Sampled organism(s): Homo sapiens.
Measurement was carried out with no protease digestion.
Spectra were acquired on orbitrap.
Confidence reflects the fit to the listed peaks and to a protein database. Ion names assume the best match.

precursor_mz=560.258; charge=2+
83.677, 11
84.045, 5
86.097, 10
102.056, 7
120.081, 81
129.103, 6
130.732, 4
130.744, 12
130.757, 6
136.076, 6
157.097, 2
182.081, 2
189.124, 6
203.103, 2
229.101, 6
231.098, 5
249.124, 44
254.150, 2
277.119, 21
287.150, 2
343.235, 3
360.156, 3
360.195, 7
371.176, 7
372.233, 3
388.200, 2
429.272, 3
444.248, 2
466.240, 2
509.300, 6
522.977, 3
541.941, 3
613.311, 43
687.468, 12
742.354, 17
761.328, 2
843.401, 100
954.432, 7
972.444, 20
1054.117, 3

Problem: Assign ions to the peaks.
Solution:
182.081 y(1) +Y
466.240 y(3) +RQ
613.311 y(4) +F
742.354 y(5) +E
843.401 y(6) +T
972.444 y(7) +E
277.119 b(2) +FE
954.432 y(7)-H2O
360.156 b(3)-H2O
249.124 a(2)
203.103 int ET-CO
231.098 int ET
84.045 immonium E-H2O
102.056 immonium E
120.081 immonium F
136.076 immonium Y

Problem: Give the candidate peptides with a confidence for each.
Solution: FETEFRQY
Est. probability: 0.99

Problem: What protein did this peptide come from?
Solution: 5'-3' exoribonuclease 1 (XRN1, Q8IZH2), residues 426 to 433.